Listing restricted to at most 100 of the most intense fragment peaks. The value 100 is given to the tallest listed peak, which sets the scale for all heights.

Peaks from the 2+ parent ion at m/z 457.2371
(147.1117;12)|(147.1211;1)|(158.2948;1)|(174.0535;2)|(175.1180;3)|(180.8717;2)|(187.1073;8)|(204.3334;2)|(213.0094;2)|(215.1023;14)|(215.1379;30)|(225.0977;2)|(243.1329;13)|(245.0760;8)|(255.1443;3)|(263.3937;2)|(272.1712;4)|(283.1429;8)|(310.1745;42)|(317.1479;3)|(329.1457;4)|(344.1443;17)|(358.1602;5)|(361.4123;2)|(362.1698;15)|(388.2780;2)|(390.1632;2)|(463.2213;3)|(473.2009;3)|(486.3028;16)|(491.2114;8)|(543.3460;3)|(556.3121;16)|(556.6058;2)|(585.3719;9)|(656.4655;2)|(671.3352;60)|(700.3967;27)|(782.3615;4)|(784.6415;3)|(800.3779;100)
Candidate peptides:
- IEDVFYK	almost certain
Theoretical neutral mass: 912.4593 Da; Precursor error: +0.4 ppm; Backbone bonds with an ion: 5 of 6; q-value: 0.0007; From protein: Serine/arginine-rich splicing factor 1 (SRSF1, Q07955); Protein's organism: Homo sapiens; Precursor neutral mass: 912.460 Da; Specificity: one end was not made by the enzyme
Peak identities: 147.1117 (y1); 187.1073 (DV-CO internal); 215.1023 (DV internal); 215.1379 (a2); 243.1329 (b2); 245.0760 (ED internal); 310.1745 (y2); 344.1443 (EDV internal); 358.1602 (b3); 362.1698 (DVF internal); 491.2114 (EDVF internal); 556.3121 (y4); 671.3352 (y5); 782.3615 (y6-H2O); 800.3779 (y6)

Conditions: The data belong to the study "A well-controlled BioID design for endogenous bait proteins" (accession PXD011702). This sample is of Homo sapiens origin. Conditions of this sample: strain: HCT116; material: cells; treatment: doxorubicin and biotin; dose: doxorubicin 1 µM; biotin 50 µM; time: 24 h; medium: McCoy's 5A with dialyzed FBS; extract: streptavidin enrichment of biotinylated proteins. The enzyme used for digestion was trypsin. MS used: Q Exactive. The peak lists were processed by MaxQuant, which moves fragments of known charge to their 1+ m/z.